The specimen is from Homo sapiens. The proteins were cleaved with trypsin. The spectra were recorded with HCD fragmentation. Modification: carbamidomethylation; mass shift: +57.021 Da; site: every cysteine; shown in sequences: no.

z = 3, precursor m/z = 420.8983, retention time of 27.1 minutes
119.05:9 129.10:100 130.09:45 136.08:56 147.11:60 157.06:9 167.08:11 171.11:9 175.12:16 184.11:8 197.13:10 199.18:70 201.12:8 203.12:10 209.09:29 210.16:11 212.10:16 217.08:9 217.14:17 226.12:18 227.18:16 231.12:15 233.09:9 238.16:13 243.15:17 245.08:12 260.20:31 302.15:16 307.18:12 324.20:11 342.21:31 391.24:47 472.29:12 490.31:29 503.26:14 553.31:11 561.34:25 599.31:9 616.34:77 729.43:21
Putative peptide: NKVPNM[+15.9949]AVMIK
ID confidence: firm
Modifications: oxidation on M6 | Calculated mass: 1259.6730 Da | Precursor mass error: +0.1 ppm | Intensity explained: 46% | Bond coverage: 8 of 10 | Protein match: Homologous recombination OB-fold protein (HROB, Q8N3J3) | Species: Homo sapiens | Precursor neutral mass: 1259.673 Da | Order not fixed by the main ion series: N1-K2, P4-N5
Labelled peaks:
119.05 9 unknown
129.10 100 y1-H2O
130.09 45 y1-NH3
136.08 56 unknown
147.11 60 y1
157.06 9 unknown
167.08 11 unknown
171.11 9 unknown
175.12 16 unknown
184.11 8 unknown
197.13 10 unknown
199.18 70 unknown
201.12 8 unknown
203.12 10 unknown
209.09 29 unknown
210.16 11 unknown
212.10 16 unknown
217.08 9 unknown
217.14 17 unknown
226.12 18 b2-NH3
227.18 16 unknown
231.12 15 unknown
233.09 9 unknown
238.16 13 unknown
243.15 17 b2
245.08 12 unknown
260.20 31 y2
302.15 16 internal AVM
307.18 12 unknown
324.20 11 b3-H2O
342.21 31 b3
391.24 47 y3
472.29 12 unknown
490.31 29 y4
503.26 14 unknown
553.31 11 b5
561.34 25 y5
599.31 9 unknown
616.34 77 unknown
729.43 21 unknown